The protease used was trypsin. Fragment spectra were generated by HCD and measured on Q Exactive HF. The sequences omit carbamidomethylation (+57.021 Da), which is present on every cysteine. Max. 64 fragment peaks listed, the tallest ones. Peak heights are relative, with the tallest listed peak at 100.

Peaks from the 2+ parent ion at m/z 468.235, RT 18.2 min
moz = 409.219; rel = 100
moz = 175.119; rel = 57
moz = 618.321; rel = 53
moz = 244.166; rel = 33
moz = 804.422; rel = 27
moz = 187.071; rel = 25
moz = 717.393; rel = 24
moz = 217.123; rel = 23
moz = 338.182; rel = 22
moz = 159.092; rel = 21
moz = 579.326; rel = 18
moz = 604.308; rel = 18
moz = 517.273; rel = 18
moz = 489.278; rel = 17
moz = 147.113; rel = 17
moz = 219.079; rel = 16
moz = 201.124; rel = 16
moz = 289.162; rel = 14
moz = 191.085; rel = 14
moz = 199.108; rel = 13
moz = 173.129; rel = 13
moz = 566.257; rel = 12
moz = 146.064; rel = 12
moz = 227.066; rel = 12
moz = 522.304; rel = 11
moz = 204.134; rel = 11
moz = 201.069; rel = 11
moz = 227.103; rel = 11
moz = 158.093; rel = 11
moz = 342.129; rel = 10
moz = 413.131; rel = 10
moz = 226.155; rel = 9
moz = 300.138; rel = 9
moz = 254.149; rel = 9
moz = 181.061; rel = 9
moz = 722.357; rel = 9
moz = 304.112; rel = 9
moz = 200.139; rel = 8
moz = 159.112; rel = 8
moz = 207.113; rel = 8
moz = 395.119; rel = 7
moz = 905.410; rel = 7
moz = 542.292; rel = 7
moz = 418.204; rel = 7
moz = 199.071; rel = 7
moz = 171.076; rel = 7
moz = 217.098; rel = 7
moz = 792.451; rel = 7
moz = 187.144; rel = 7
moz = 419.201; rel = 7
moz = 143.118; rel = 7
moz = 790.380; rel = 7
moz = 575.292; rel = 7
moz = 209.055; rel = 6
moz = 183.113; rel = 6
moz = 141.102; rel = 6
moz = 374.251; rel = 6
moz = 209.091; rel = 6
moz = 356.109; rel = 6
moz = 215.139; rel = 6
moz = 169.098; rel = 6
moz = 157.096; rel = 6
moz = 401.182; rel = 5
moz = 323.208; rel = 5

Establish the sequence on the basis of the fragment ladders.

The precursor is at m/z 468.235, its charge is 2+, and its neutral mass is 934.455 Da.

y series, C-terminal residue first, counted from water plus a proton (19.018):
y1 175.119: +156.101 = R
y2 289.162: +114.043 = N
y3 418.204: +129.042 = E
y4 517.273: +99.069 = V
y5 618.321: +101.048 = T
y6 717.393: +99.072 = V
y7 804.422: +87.029 = S
Step from the final y ion to the whole peptide (MH+): 131.04 = M

b ions read from the N-terminal end; the starting point is a proton (1.007):
b2 219.079: +218.072 = a gap, perhaps A + M(+15.99), or M + S
b4 419.201: +200.122 = a gap, perhaps L/I + S, or T + V

The peptide MSVTVENR is the match, with a theoretical mass of 934.454 Da.

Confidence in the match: 0.99
Ion assignments: y1 at 175.119, y2 at 289.162, y3 at 418.204, y4 at 517.273, y5 at 618.321, y6 at 717.393, y7 at 804.422, b2 at 219.079, b4 at 419.201, y1-NH3 at 158.093, b2-H2O at 201.069, b3-H2O at 300.138, b4-H2O at 401.182, a2 at 191.085